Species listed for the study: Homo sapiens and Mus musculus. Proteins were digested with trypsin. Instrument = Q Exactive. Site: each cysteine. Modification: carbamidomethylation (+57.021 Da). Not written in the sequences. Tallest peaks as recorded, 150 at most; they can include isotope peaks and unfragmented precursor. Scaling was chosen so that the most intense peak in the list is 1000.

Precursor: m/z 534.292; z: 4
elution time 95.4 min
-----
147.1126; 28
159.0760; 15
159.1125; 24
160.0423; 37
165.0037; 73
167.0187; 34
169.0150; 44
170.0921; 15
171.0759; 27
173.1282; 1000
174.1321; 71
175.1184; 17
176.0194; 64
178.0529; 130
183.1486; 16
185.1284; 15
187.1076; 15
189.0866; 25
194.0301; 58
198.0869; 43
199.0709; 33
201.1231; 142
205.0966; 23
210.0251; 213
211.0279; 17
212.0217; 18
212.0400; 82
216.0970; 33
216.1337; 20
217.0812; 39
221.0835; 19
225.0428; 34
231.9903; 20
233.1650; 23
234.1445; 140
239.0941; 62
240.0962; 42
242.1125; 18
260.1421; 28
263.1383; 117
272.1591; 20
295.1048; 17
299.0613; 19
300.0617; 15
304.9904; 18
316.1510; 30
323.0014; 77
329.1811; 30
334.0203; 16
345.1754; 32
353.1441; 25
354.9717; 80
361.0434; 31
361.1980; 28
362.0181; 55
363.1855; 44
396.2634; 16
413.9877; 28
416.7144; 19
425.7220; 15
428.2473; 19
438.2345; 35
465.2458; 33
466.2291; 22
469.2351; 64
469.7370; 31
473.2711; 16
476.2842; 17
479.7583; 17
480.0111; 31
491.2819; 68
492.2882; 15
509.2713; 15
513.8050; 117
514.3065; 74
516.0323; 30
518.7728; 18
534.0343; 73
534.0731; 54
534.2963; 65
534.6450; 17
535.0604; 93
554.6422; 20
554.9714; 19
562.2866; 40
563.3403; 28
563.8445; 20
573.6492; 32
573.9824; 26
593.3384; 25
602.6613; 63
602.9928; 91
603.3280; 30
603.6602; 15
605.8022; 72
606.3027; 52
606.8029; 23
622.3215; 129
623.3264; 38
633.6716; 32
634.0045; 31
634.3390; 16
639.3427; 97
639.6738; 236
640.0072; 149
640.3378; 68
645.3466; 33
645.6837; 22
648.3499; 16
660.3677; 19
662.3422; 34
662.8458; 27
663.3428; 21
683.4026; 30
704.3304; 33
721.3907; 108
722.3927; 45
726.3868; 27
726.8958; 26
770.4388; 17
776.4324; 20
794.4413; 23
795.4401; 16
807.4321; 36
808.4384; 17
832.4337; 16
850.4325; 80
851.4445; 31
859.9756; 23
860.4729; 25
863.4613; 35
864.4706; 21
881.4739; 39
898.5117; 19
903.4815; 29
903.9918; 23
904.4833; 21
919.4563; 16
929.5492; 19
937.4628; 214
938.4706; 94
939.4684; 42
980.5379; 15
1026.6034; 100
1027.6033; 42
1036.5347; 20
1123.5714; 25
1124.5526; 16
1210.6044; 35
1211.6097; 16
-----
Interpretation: SIQSGPLKISSVSEVMKESK
Match confidence: 0.99
Modified residues: none
Monoisotopic mass: 2133.1351 Da
Bond coverage: 17 of 19
Protein: MICOS complex subunit MIC60 (IMMT, Q16891)
Protein positions: 103-122
Species: Homo sapiens
Neutral mass: 2133.139 Da
Order not fixed by the main ion series: S1-I2, P6-L7
Fragment matches: 147.1126 y(1)+ +K, 234.1445 y(2)+ +S, 363.1855 y(3)+ +E, 491.2819 y(4)+ +K, 622.3215 y(5)+ +M, 721.3907 y(6)+ +V, 361.1980 y(6)++, 850.4325 y(7)+ +E, 425.7220 y(7)++, 937.4628 y(8)+ +S, 469.2351 y(8)++, 1036.5347 y(9)+ +V, 518.7728 y(9)++, 1123.5714 y(10)+ +S, 562.2866 y(10)++, 1210.6044 y(11)+ +S, 605.8022 y(11)++, 662.3422 y(12)++ +I, 726.3868 y(13)++ +K, 554.6422 y(15)+++ +PL, 859.9756 y(16)++ +G, 573.6492 y(16)+++, 903.4815 y(17)++ +S, 602.6613 y(17)+++, 645.3466 y(18)+++ +Q, 201.1231 b(2)+ +SI, 329.1811 b(3)+ +Q, 216.1337 y(2)-H2O+, 345.1754 y(3)-H2O+, 473.2711 y(4)-H2O+, 416.7144 y(7)-H2O++, 919.4563 y(8)-H2O+, 794.4413 b(8)-NH3+, 173.1282 a(2)+, 159.1125 internal SV-CO, 187.1076 internal SV, 189.0866 internal SE-CO, 198.0869 internal QS-H2O, 199.0709 internal SE-H2O, 216.0970 internal QS, 217.0812 internal SE, 242.1125 internal SGP, 260.1421 internal MK, 316.1510 internal VSE, 174.1321 a(2)+ isotope, 469.7370 y(8)++ isotope, 492.2882 y(4)+ isotope, 554.9714 y(15)+++ isotope, 573.9824 y(16)+++ isotope, 602.9928 y(17)+++ isotope, 603.3280 y(17)+++ 2nd isotope, 603.6602 y(17)+++ 3rd isotope, 606.3027 y(11)++ isotope, 606.8029 y(11)++ 2nd isotope, 623.3264 y(5)+ isotope, 645.6837 y(18)+++ isotope, 662.8458 y(12)++ isotope, 663.3428 y(12)++ 2nd isotope, 722.3927 y(6)+ isotope, 795.4401 b(8)-NH3+ isotope, 860.4729 y(16)++ isotope, 938.4706 y(8)+ isotope, 939.4684 y(8)+ 2nd isotope, 1211.6097 y(11)+ isotope